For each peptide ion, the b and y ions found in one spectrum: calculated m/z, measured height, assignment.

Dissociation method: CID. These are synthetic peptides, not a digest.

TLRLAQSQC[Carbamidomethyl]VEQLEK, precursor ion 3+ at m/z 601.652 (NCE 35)
<peaks>
m=186.124 i=6 "b3(2+)"
m=195.123 i=13 "y3(2+)"
m=215.139 i=32 "b2"
m=242.666 i=49 "b4(2+)"
m=259.153 i=37 "y4(2+)"
m=276.155 i=205 "y2"
m=278.184 i=14 "b5(2+)"
m=342.214 i=157 "b6(2+)"
m=371.240 i=100 "b3"
m=373.208 i=68 "y6(2+)"
m=385.730 i=125 "b7(2+)"
m=389.239 i=266 "y3"
m=449.759 i=470 "b8(2+)"
m=453.223 i=325 "y7(2+)"
m=484.324 i=114 "b4"
m=517.253 i=437 "y8(2+)"
m=517.298 i=437 "y4"
m=529.774 i=764 "b9(2+)"
m=555.361 i=200 "b5"
m=560.769 i=366 "y9(2+)"
m=579.308 i=680 "b10(2+)"
m=624.798 i=168 "y10(2+)"
m=643.830 i=358 "b11(2+)"
m=646.341 i=686 "y5"
m=660.317 i=69 "y11(2+)"
m=683.420 i=360 "b6"
m=707.859 i=138 "b12(2+)"
m=745.409 i=549 "y6"
m=764.401 i=631 "b13(2+)"
m=770.452 i=226 "b7"
m=794.909 i=214 "y13(2+)"
m=828.922 i=1000 "b14(2+)"
m=851.451 i=43 "y14(2+)"
m=898.510 i=193 "b8"
m=905.440 i=849 "y7"
m=1033.498 i=72 "y8"
m=1058.541 i=18 "b9"
m=1120.530 i=46 "y9"
m=1157.609 i=5 "b10"
m=1248.589 i=4 "y10"
m=1286.652 i=10 "b11"
</peaks>

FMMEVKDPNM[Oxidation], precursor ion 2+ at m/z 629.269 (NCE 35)
<peaks>
m=279.116 i=408 "b2"
m=280.096 i=66 "y2"
m=310.639 i=1 "y5(2+)"
m=360.173 i=102 "y6(2+)"
m=377.149 i=277 "y3"
m=410.157 i=147 "b3"
m=424.695 i=5 "y7(2+)"
m=441.198 i=11 "b7(2+)"
m=489.725 i=82 "b8(2+)"
m=490.215 i=563 "y8(2+)"
m=492.176 i=198 "y4"
m=539.199 i=398 "b4"
m=546.746 i=66 "b9(2+)"
m=555.735 i=77 "y9(2+)"
m=620.271 i=752 "y5"
m=638.268 i=243 "b5"
m=719.339 i=803 "y6"
m=766.363 i=66 "b6"
m=848.382 i=577 "y7"
m=881.390 i=316 "b7"
m=978.442 i=21 "b8"
m=979.422 i=1000 "y8"
m=1092.485 i=166 "b9"
m=1110.463 i=11 "y9"
</peaks>

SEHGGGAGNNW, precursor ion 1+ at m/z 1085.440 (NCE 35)
<peaks>
m=319.140 i=2 "y2"
m=354.141 i=17 "b3"
m=411.162 i=19 "b4"
m=433.183 i=3 "y3"
m=468.184 i=65 "b5"
m=490.204 i=11 "y4"
m=525.205 i=96 "b6"
m=561.242 i=8 "y5"
m=596.242 i=275 "b7"
m=618.263 i=52 "y6"
m=653.264 i=94 "b8"
m=675.284 i=93 "y7"
m=732.306 i=296 "y8"
m=767.307 i=288 "b9"
m=869.365 i=1000 "y9"
m=881.350 i=705 "b10"
m=998.407 i=15 "y10"
</peaks>

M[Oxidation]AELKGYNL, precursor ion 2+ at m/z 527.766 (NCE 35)
<peaks>
m=219.080 i=384 "b2"
m=246.145 i=233 "y2"
m=295.154 i=2 "b5(2+)"
m=297.666 i=2 "y5(2+)"
m=348.122 i=496 "b3"
m=354.208 i=1 "y6(2+)"
m=405.197 i=28 "b7(2+)"
m=409.208 i=45 "y3"
m=418.729 i=13 "y7(2+)"
m=454.248 i=273 "y8(2+)"
m=461.206 i=326 "b4"
m=462.218 i=1000 "b8(2+)"
m=466.230 i=99 "y4"
m=589.301 i=94 "b5"
m=594.325 i=344 "y5"
m=646.323 i=39 "b6"
m=707.409 i=679 "y6"
m=809.386 i=523 "b7"
m=836.451 i=551 "y7"
m=907.488 i=105 "y8"
m=923.429 i=271 "b8"
</peaks>

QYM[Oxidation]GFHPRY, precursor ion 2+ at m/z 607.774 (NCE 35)
<peaks>
m=182.081 i=65 "y1"
m=286.651 i=6 "y4(2+)"
m=292.129 i=49 "b2"
m=338.182 i=55 "y2"
m=388.696 i=15 "y6(2+)"
m=390.660 i=26 "b6(2+)"
m=435.235 i=925 "y3"
m=439.165 i=46 "b3"
m=439.187 i=46 "b7(2+)"
m=462.213 i=133 "y7(2+)"
m=496.186 i=85 "b4"
m=517.237 i=1000 "b8(2+)"
m=543.745 i=174 "y8(2+)"
m=572.294 i=459 "y4"
m=643.254 i=81 "b5"
m=719.362 i=85 "y5"
m=776.384 i=156 "y6"
m=780.313 i=312 "b6"
m=877.366 i=21 "b7"
m=923.419 i=75 "y7"
m=1033.467 i=37 "b8"
m=1086.483 i=21 "y8"
</peaks>

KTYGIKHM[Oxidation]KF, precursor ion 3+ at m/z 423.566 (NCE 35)
<peaks>
m=166.086 i=308 "y1"
m=197.110 i=4 "b3(2+)"
m=221.112 i=35 "y3(2+)"
m=230.150 i=5 "b2"
m=282.163 i=15 "b5(2+)"
m=289.641 i=300 "y4(2+)"
m=294.181 i=19 "y2"
m=353.689 i=83 "y5(2+)"
m=393.213 i=84 "b3"
m=410.231 i=71 "y6(2+)"
m=414.740 i=236 "b7(2+)"
m=438.742 i=96 "y7(2+)"
m=441.217 i=80 "y3"
m=450.235 i=28 "b4"
m=488.258 i=200 "b8(2+)"
m=520.273 i=241 "y8(2+)"
m=552.305 i=824 "b9(2+)"
m=563.319 i=115 "b5"
m=570.797 i=1000 "y9(2+)"
m=578.276 i=125 "y4"
m=691.414 i=123 "b6"
m=706.370 i=16 "y5"
m=819.455 i=6 "y6"
m=828.473 i=6 "b7"
m=876.476 i=6 "y7"
m=975.508 i=23 "b8"
</peaks>

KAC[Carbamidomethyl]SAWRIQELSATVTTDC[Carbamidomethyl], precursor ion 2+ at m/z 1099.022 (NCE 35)
<peaks>
m=360.170 i=2 "b3"
m=395.123 i=21 "y3"
m=447.202 i=7 "b4"
m=496.171 i=94 "y4"
m=518.239 i=29 "b5"
m=551.285 i=10 "b9(2+)"
m=595.239 i=39 "y5"
m=615.806 i=13 "b10(2+)"
m=672.348 i=23 "b11(2+)"
m=696.287 i=48 "y6"
m=704.318 i=25 "b6"
m=715.864 i=30 "b12(2+)"
m=747.367 i=4 "y13(2+)"
m=751.383 i=46 "b13(2+)"
m=767.324 i=32 "y7"
m=801.906 i=110 "b14(2+)"
m=840.406 i=9 "y14(2+)"
m=851.441 i=245 "b15(2+)"
m=854.356 i=56 "y8"
m=860.420 i=72 "b7"
m=875.925 i=13 "y15(2+)"
m=901.965 i=185 "b16(2+)"
m=919.441 i=12 "y16(2+)"
m=952.488 i=157 "b17(2+)"
m=967.440 i=48 "y9"
m=973.504 i=126 "b8"
m=999.456 i=18 "y17(2+)"
m=1010.002 i=1000 "b18(2+)"
m=1101.562 i=22 "b9"
m=1224.541 i=21 "y11"
m=1230.605 i=177 "b10"
m=1337.625 i=11 "y12"
m=1343.689 i=336 "b11"
m=1430.721 i=101 "b12"
m=1493.726 i=54 "y13"
m=1501.758 i=199 "b13"
m=1602.806 i=72 "b14"
m=1679.806 i=31 "y14"
m=1701.874 i=162 "b15"
m=1750.843 i=12 "y15"
m=1802.922 i=6 "b16"
m=1837.875 i=16 "y16"
m=1903.969 i=3 "b17"
m=1997.906 i=6 "y17"
</peaks>

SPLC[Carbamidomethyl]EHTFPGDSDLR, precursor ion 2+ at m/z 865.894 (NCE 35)
<peaks>
m=288.203 i=393 "y2"
m=298.176 i=23 "b3"
m=380.185 i=98 "y7(2+)"
m=403.230 i=12 "y3"
m=413.182 i=7 "b7(2+)"
m=458.207 i=27 "b4"
m=490.262 i=239 "y4"
m=504.243 i=2 "y9(2+)"
m=535.242 i=6 "b9(2+)"
m=563.753 i=32 "b10(2+)"
m=572.773 i=42 "y10(2+)"
m=587.249 i=70 "b5"
m=605.289 i=37 "y5"
m=621.266 i=11 "b11(2+)"
m=637.294 i=25 "y11(2+)"
m=662.310 i=72 "y6"
m=717.309 i=275 "y12(2+)"
m=722.296 i=10 "b13(2+)"
m=724.308 i=118 "b6"
m=759.363 i=1000 "y7"
m=773.851 i=198 "y13(2+)"
m=778.838 i=13 "b14(2+)"
m=822.378 i=102 "y14(2+)"
m=825.356 i=269 "b7"
m=906.432 i=428 "y8"
m=972.424 i=450 "b8"
m=1007.479 i=369 "y9"
m=1069.477 i=25 "b9"
m=1126.499 i=65 "b10"
m=1144.538 i=306 "y10"
m=1241.526 i=266 "b11"
m=1273.581 i=112 "y11"
m=1328.558 i=13 "b12"
m=1433.611 i=134 "y12"
m=1443.584 i=440 "b13"
m=1546.695 i=10 "y13"
m=1556.669 i=31 "b14"
</peaks>

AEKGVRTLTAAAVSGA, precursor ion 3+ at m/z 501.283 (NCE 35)
<peaks>
m=147.076 i=8 "y2"
m=165.095 i=1 "b3(2+)"
m=201.087 i=20 "b2"
m=234.108 i=37 "y3"
m=243.140 i=12 "b5(2+)"
m=321.190 i=4 "b6(2+)"
m=329.182 i=9 "b3"
m=333.177 i=12 "y4"
m=386.203 i=13 "b4"
m=404.214 i=9 "y5"
m=428.256 i=10 "b8(2+)"
m=475.251 i=14 "y6"
m=485.272 i=14 "b5"
m=509.288 i=1 "y11(2+)"
m=514.298 i=11 "b10(2+)"
m=546.288 i=6 "y7"
m=549.817 i=28 "b11(2+)"
m=585.336 i=54 "b12(2+)"
m=587.333 i=20 "y13(2+)"
m=634.870 i=177 "b13(2+)"
m=641.373 i=10 "b6"
m=647.336 i=7 "y8"
m=651.380 i=17 "y14(2+)"
m=678.386 i=203 "b14(2+)"
m=706.896 i=1000 "b15(2+)"
m=715.902 i=6 "y15(2+)"
m=742.421 i=5 "b7"
m=760.420 i=4 "y9"
m=855.505 i=3 "b8"
m=861.468 i=1 "y10"
m=956.552 i=1 "b9"
m=1017.569 i=1 "y11"
m=1098.627 i=1 "b11"
m=1169.664 i=1 "b12"
m=1173.659 i=1 "y13"
</peaks>

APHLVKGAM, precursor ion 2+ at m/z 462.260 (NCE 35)
<peaks>
m=150.058 i=8 "y1"
m=169.097 i=5 "b2"
m=210.124 i=1 "b4(2+)"
m=221.095 i=3 "y2"
m=253.144 i=1 "y5(2+)"
m=259.658 i=2 "b5(2+)"
m=278.117 i=3 "y3"
m=306.156 i=14 "b3"
m=309.686 i=1 "y6(2+)"
m=323.705 i=1 "b6(2+)"
m=352.216 i=3 "b7(2+)"
m=378.215 i=1000 "y7(2+)"
m=387.735 i=22 "b8(2+)"
m=406.212 i=15 "y4"
m=419.240 i=34 "b4"
m=426.742 i=48 "y8(2+)"
m=505.280 i=65 "y5"
m=518.309 i=11 "b5"
m=618.364 i=54 "y6"
m=646.404 i=5 "b6"
m=703.425 i=2 "b7"
m=755.423 i=26 "y7"
m=774.462 i=11 "b8"
m=852.476 i=1 "y8"
</peaks>

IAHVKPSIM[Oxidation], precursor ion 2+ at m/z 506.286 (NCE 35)
<peaks>
m=166.053 i=35 "y1"
m=185.128 i=7 "b2"
m=211.132 i=1 "b4(2+)"
m=275.179 i=1 "b5(2+)"
m=279.137 i=10 "y2"
m=296.162 i=1 "y5(2+)"
m=322.187 i=137 "b3"
m=323.705 i=20 "b6(2+)"
m=366.169 i=3 "y3"
m=367.221 i=2 "b7(2+)"
m=414.226 i=1000 "y7(2+)"
m=421.256 i=81 "b4"
m=423.763 i=30 "b8(2+)"
m=449.744 i=159 "y8(2+)"
m=463.222 i=69 "y4"
m=549.351 i=21 "b5"
m=591.317 i=146 "y5"
m=646.404 i=4 "b6"
m=690.385 i=178 "y6"
m=733.436 i=18 "b7"
m=827.444 i=33 "y7"
m=846.520 i=74 "b8"
m=898.482 i=3 "y8"
</peaks>

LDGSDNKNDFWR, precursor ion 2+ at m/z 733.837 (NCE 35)
<peaks>
m=229.118 i=8 "b2"
m=286.140 i=8 "b3"
m=361.198 i=52 "y2"
m=373.172 i=8 "b4"
m=433.219 i=6 "y6(2+)"
m=480.207 i=5 "b9(2+)"
m=488.199 i=49 "b5"
m=490.241 i=58 "y7(2+)"
m=508.267 i=289 "y3"
m=547.754 i=32 "y8(2+)"
m=553.741 i=14 "b10(2+)"
m=591.270 i=35 "y9(2+)"
m=602.242 i=68 "b6"
m=619.781 i=1000 "y10(2+)"
m=623.294 i=74 "y4"
m=677.295 i=141 "y11(2+)"
m=737.337 i=38 "y5"
m=844.380 i=19 "b8"
m=865.432 i=68 "y6"
m=959.406 i=156 "b9"
m=979.474 i=160 "y7"
m=1094.501 i=37 "y8"
m=1106.475 i=19 "b10"
m=1181.533 i=12 "y9"
m=1238.555 i=13 "y10"
m=1292.554 i=24 "b11"
m=1353.582 i=3 "y11"
</peaks>